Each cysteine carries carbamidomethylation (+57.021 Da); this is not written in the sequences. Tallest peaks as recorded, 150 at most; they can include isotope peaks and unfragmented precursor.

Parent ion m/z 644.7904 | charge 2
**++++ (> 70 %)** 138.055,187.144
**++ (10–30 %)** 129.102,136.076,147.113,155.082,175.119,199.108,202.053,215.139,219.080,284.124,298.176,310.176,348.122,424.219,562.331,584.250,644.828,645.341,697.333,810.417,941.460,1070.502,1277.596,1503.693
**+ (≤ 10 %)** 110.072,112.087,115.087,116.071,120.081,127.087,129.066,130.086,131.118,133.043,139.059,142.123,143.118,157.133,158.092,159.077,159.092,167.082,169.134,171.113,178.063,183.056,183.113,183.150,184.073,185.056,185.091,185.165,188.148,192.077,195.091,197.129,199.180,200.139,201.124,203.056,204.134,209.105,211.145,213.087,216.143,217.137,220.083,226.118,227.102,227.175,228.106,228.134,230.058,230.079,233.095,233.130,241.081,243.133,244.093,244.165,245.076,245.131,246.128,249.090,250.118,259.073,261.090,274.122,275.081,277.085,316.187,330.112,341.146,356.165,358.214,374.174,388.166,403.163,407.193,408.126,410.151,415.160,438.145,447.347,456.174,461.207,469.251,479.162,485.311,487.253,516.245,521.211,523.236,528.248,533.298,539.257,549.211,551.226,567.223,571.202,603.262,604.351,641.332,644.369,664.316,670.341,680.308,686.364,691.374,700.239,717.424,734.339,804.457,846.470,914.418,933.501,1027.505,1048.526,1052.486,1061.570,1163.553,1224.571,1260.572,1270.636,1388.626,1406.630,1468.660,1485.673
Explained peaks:
mz,ion
147.113,y1
310.176,y2
424.219,y3
584.250,y4
697.333,y5
810.417,y6
941.460,y7
1070.502,y8
219.080,b2
348.122,b3
479.162,b4
129.102,y1-H2O
130.086,y1-NH3
407.193,y3-NH3
567.223,y4-NH3
680.308,y5-NH3
1052.486,y8-H2O
155.082,b2-CH4SO
284.124,b3-CH4SO
330.112,b3-H2O
528.248,b5-CH4SO
641.332,b6-CH4SO
356.165,internal EML-H2O
358.214,internal MLL
374.174,internal EML
388.166,internal LCN
408.126,internal M(+15.99)EM
438.145,internal CNY
521.211,internal M(+15.99)EML
551.226,internal LCNY
133.043,imm(C(cam))
136.076,imm(Y)
220.083,b2 isotope
Ranked matches:
- AM(+15.99)EMLLCNYK (high)
Calculated monoisotopic mass: 1287.5662 Da | Explained intensity: 32% | Cleavages seen: 8 of 9 | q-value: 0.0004 | Protein's organism: Spodoptera frugiperda | Measured neutral mass: 1287.566 Da | Stretches of unproven order: A1-M2

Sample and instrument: The study's record names Spodoptera frugiperda and Trichoplusia ni. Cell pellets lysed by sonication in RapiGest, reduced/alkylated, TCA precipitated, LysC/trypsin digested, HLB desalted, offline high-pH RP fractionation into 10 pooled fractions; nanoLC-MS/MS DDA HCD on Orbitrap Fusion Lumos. enzyme=trypsin. These are deconvoluted peaks, so an ion of higher charge, the precursor included, can appear at its 1+ m/z.